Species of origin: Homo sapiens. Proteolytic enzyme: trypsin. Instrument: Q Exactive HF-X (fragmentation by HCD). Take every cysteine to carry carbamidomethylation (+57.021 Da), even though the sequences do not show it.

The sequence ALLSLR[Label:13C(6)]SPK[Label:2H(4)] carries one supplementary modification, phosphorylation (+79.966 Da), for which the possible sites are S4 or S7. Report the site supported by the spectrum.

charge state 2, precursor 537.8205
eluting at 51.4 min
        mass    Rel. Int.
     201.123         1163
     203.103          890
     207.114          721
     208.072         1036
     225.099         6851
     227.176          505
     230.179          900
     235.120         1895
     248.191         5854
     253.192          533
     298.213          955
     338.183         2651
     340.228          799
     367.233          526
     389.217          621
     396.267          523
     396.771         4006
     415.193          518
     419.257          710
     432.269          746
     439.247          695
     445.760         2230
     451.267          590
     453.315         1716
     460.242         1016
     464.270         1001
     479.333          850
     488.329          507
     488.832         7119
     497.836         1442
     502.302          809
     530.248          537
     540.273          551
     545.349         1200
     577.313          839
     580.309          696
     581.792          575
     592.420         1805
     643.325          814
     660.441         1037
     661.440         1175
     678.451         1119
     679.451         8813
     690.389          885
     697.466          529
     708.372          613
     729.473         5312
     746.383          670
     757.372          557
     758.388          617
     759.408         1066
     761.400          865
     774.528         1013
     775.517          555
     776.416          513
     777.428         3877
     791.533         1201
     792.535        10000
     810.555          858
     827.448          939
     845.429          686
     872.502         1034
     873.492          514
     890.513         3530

The site of modification is S7; the peptide is ALLSLR[Label:13C(6)]S[Phospho]PK[Label:2H(4)]. The site that agrees with y3 at 415.193, y4 at 577.313 and y5 at 690.389 is S7 and not S4.

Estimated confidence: almost certain
Interpreted peaks: [(792.535, "y7-H3PO4"), (679.451, "y6-H3PO4"), (488.832, "prec-H3PO4++"), (248.191, "y2"), (729.473, "b7-H3PO4"), (396.771, "y7-H3PO4++"), (777.428, "y6"), (890.513, "y7"), (445.760, "y7++"), (592.420, "y5-H3PO4"), (453.315, "y8-H3PO4++"), (201.123, "int. LS"), (872.502, "y7-H2O"), (298.213, "b3"), (827.448, "b7"), (230.179, "y2-H2O"), (690.389, "y5"), (479.333, "y4-H3PO4"), (577.313, "y4"), (502.302, "y8++"), (340.228, "y6-H3PO4++"), (389.217, "y6++"), (530.248, "int. SLR[Label:13C(6)]S[Phospho]"), (367.233, "b4-H2O"), (415.193, "y3"), (873.492, "y7-NH3"), (227.176, "int. LL")]